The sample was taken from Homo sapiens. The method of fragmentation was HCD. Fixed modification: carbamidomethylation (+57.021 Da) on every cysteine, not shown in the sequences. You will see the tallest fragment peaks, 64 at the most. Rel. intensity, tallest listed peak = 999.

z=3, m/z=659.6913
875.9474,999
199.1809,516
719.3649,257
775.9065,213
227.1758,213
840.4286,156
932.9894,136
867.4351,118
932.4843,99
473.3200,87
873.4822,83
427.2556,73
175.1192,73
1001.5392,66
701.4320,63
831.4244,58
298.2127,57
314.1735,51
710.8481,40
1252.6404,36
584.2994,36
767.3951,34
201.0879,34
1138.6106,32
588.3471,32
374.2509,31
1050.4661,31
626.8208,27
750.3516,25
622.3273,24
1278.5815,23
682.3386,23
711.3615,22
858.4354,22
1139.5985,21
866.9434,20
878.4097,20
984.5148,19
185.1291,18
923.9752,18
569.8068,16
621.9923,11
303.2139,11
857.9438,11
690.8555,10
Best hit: IIAEIGQNHQGDLDVAKR
Probability correct: 0.99
Molecular formula: C84H141N27O28
Explained intensity: 95%
Cleavages seen: 16 of 17
From protein: N-acetylneuraminate-9-phosphate synthase (NANS, Q9NR45)
Taxon: Homo sapiens
What each peak is:
175.1192 → y1
185.1291 → int. IA
199.1809 → a2
201.0879 → int. AE
227.1758 → b2
298.2127 → b3
303.2139 → y2
314.1735 → int. IAE
374.2509 → y3
427.2556 → b4
473.3200 → y4
569.8068 → y10^2
584.2994 → y16^3
588.3471 → y5
621.9923 → y17^3
622.3273 → y17^3 isotope
626.8208 → y11^2
682.3386 → y12-NH3^2
690.8555 → y12^2
701.4320 → y6
710.8481 → y13-NH3^2
719.3649 → y13^2
767.3951 → y14-NH3^2
775.9065 → y14^2
831.4244 → y15-H2O^2
840.4286 → y15^2
866.9434 → y16-H2O^2
867.4351 → y16-NH3^2
873.4822 → y8
875.9474 → y16^2
923.9752 → y17-NH3^2
932.4843 → y17^2
932.9894 → y17^2 isotope
984.5148 → y9-NH3
1001.5392 → y9
1252.6404 → y11